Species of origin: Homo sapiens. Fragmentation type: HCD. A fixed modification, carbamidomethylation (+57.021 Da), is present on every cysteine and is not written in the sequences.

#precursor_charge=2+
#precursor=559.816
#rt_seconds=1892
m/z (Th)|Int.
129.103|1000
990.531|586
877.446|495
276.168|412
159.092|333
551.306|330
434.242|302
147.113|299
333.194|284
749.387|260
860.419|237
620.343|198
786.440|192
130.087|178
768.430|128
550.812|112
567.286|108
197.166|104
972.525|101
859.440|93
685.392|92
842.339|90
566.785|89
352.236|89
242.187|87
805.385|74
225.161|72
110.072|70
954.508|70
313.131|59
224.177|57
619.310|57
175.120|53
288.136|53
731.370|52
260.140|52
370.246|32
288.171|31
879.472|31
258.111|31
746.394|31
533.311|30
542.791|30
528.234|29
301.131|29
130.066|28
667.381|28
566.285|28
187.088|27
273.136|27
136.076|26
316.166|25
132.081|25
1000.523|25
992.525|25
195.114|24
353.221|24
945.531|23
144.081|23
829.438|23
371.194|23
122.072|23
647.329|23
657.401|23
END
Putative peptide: KLQESVTWK
Estimated confidence: 0.99
Close rivals: none in contention
Modifications: none
Elemental formula: C51H83N13O15
Explained intensity: 78%
Bonds covered: 8 of 8
Protein: E3 ubiquitin-protein ligase RNF135 (RNF135, Q8IUD6)
Position in protein: 210-218
Taxon: Homo sapiens
Neutral mass: 1117.617 Da
Stretches of unproven order: none
Fragment matches: 129.103: y1-H2O+, 130.087: y1-NH3+, 147.113: y1+, 159.092: imm(W), 224.177: b2-H2O+, 225.161: b2-NH3+, 242.187: b2+, 258.111: internal QE, 260.140: internal TW-CO, 288.136: internal TW, 316.166: y2-NH3+, 333.194: y2+, 352.236: b3-H2O+, 353.221: b3-NH3+, 370.246: b3+, 371.194: internal LQE, 434.242: y3+, 533.311: y4+, 550.812: prec-H2O++, 551.306: prec-NH3++, 620.343: y5+, 657.401: a6+, 667.381: b6-H2O+, 685.392: b6+, 731.370: y6-H2O+, 749.387: y6+, 768.430: b7-H2O+, 786.440: b7+, 859.440: y7-H2O+, 860.419: y7-NH3+, 877.446: y7+, 954.508: b8-H2O+, 972.525: b8+, 990.531: y8+